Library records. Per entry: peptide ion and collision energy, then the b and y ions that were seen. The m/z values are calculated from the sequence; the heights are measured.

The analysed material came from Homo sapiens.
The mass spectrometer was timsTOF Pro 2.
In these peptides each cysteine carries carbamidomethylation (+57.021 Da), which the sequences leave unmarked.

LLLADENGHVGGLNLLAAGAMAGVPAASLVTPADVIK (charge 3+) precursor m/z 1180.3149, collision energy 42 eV
-----
641.374;10000 y13^2
642.382;5054 y6
743.430;4846 y7
758.910;2991 b15^2
769.409;7524 b7
886.489;4639 b18^2
914.999;8662 b19^2
950.518;6909 b20^2
955.582;9175 y9
1016.038;6187 b21^2
1080.068;9482 b23^2
1129.602;5464 b24^2
1176.601;6909 b12
1213.647;5981 b26^2
1281.741;5981 y13
1380.810;8662 y14
1437.831;2578 y15
1639.909;2268 y17
-----

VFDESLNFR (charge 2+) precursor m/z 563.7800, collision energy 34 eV
-----
436.230;955 y3
549.314;2283 y4
636.346;3362 y5
765.389;4067 y6
880.416;10000 y7
1027.484;3403 y8
-----

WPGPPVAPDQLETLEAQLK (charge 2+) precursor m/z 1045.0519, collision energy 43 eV
-----
388.255;3938 y3
459.293;4646 y4
588.335;4172 y5
705.372;2913 b7
1044.594;3779 y9
1045.510;10000 b10
1158.594;709 b11
1287.637;1890 b12
1384.732;1732 y12
1388.684;709 b13
-----

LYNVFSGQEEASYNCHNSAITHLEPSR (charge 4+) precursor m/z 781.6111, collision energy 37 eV
-----
277.155;10000 b2
359.204;7271 y3
391.198;8408 b3
488.246;8408 y4
490.266;6592 b4
601.330;6479 y5
637.334;6592 b5
681.350;6592 y12^2
738.389;5454 y6
818.386;8521 y14^2
839.437;2842 y7
943.434;7388 y16^2
952.521;2842 y8
978.953;7612 y17^2
1023.558;3296 y9
1043.474;5342 y18^2
1107.995;4773 y19^2
1110.590;1023 y10
1200.535;5112 y21^2
1244.051;9316 y22^2
1318.595;7158 b23^2
-----

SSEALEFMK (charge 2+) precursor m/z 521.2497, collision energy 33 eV
-----
278.153;10000 y2
425.222;1124 y3
554.264;5845 y4
667.348;6968 y5
738.385;5059 y6
867.428;7192 y7
-----

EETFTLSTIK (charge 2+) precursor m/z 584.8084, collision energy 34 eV
-----
259.092;3333 b2
260.197;2844 y2
361.245;4265 y3
448.277;6030 y4
561.361;7793 y5
662.408;10000 y6
721.340;441 b6
808.372;4070 b7
809.477;5342 y7
910.524;4314 y8
1039.567;1372 y9
-----

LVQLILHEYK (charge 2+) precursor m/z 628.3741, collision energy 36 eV
-----
310.176;5825 y2
341.218;9590 b3
439.219;3059 y3
454.302;2412 b4
567.386;3589 b5
576.278;10000 y4
689.362;7354 y5
802.446;9058 y6
817.529;1530 b7
915.530;7061 y7
946.572;1471 b8
1043.588;9116 y8
1109.635;1824 b9
1142.657;2529 y9
-----

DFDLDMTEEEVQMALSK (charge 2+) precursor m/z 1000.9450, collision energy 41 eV
-----
263.103;3755 b2
347.229;2576 y3
378.130;3975 b3
418.266;2532 y4
491.214;2532 b4
549.307;3406 y5
606.241;10000 b5
677.365;2314 y6
737.281;2271 b6
776.433;1179 y7
838.329;437 b7
905.476;917 y8
967.371;2140 b8
1034.519;2664 y9
1096.414;2489 b9
1163.561;786 y10
1225.457;2096 b10
1264.609;873 y11
1395.649;2227 y12
1452.583;1048 b12
1623.760;1572 y14
-----

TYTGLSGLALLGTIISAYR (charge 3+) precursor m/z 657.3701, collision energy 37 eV
-----
338.182;6543 y2
536.271;4111 b5
609.336;10000 y5
722.420;7197 y6
864.446;5142 b9
880.489;3457 y8
977.530;2803 b10
993.573;3645 y9
1106.657;7476 y10
1177.694;2336 y11
-----